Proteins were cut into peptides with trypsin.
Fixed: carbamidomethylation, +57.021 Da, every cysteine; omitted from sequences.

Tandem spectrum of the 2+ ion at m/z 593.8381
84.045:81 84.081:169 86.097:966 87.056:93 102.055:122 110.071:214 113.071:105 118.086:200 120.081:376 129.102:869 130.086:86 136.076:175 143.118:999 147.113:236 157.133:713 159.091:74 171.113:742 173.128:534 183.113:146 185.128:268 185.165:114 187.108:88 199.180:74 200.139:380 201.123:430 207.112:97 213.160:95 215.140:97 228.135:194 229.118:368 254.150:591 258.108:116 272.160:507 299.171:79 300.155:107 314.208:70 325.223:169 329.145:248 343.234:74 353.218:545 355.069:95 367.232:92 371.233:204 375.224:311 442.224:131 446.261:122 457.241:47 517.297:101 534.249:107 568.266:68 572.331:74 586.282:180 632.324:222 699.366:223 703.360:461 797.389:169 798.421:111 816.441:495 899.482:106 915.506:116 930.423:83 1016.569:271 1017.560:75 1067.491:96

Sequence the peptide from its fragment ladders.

Neutral mass 1185.662 Da (precursor m/z 593.8381, 2+).

From the C-terminus, the y series, with water plus one proton (19.018) as its origin:
y1 118.086: +99.068 = V
y3 375.224: +257.138 = a gap (could be E + K, or R + T, in either order)
y4 446.261: +71.037 = A
y5 517.297: +71.036 = A
y6 632.324: +115.027 = D
y7 703.360: +71.036 = A
y8 816.441: +113.081 = L/I
y9 915.506: +99.065 = V
y10 1016.569: +101.063 = T
Delta mass, final y ion to intact peptide (MH+): 170.10 = a gap (could be A + V, or G + L/I, in either order)

Start at 1.007 (a proton) and follow the b series from the N-terminus:
b2 171.113: +170.106 = a gap (could be A + V, or G + L/I, in either order)
b3 272.160: +101.047 = T

Putting the steps together: [gap 170.106]TVLADAA[gap 257.138]V. This is not a full sequence. L is written for L/I.

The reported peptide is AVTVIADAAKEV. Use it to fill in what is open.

AV weighs 170.106, for the gap of 170.106.
KE weighs 257.138, for the gap of 257.138.
Whole peptide: calculated 1185.661 Da, measured 1185.662.

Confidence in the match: near certain, 99%
Peak annotations: 84.045 = immonium E-H2O | 84.081 = immonium K-NH3 | 86.097 = immonium L/I | 102.055 = immonium E | 118.086 = y1 | 143.118 = a2 | 157.133 = int. IA-CO | 171.113 = b2 | 173.128 = int. VT-CO | 183.113 = int. VT-H2O | 185.128 = int. IA | 185.165 = int. VI-CO | 200.139 = int. AK | 201.123 = int. VT | 213.160 = int. VI | 229.118 = y2-H2O | 254.150 = b3-H2O | 258.108 = int. ADA | 272.160 = b3 | 300.155 = int. IAD | 314.208 = int. TVI | 329.145 = int. ADAA | 353.218 = b4-H2O | 375.224 = y3 | 446.261 = y4 | 517.297 = y5 | 632.324 = y6 | 703.360 = y7 | 816.441 = y8 | 915.506 = y9 | 1016.569 = y10